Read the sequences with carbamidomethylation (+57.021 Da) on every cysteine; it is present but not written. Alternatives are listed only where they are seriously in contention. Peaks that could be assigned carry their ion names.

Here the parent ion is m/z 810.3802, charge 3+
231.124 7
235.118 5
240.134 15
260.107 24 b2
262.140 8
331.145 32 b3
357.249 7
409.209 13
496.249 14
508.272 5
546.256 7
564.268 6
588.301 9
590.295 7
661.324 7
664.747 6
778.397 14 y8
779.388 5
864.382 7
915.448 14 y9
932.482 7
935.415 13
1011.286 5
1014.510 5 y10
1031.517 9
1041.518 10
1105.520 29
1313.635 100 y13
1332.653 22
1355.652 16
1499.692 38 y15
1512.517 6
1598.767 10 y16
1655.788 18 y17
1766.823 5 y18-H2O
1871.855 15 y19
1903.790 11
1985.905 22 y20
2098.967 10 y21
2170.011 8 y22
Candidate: VCAINSEGVGEPSDVHGSVTASEK
Confidence: 90%
Mods: only the fixed ones; Monoisotopic mass: 2428.1176 Da; Mass error: +0.5 ppm; Explained intensity: 55%; Bonds covered: 11 of 23; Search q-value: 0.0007; Protein: Titin isoform X1 (ttn.1, A0AC58GHJ4); Position in protein: 19421-19444; Precursor neutral mass: 2428.119 Da; Residues whose order the peaks leave open: V1-C2, S6-E7, G10-E11, P12-D14, G17-K24

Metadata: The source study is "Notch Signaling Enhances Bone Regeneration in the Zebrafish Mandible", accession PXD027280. The analysed material came from Danio rerio. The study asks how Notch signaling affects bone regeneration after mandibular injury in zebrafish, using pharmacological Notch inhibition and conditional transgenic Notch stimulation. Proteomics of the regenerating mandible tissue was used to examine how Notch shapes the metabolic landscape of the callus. Experimental condition: material: regenerating mandible tissue. The protease used was trypsin. MS used: Q Exactive HF. The software merged each recognised isotope cluster into one peak at charge 1.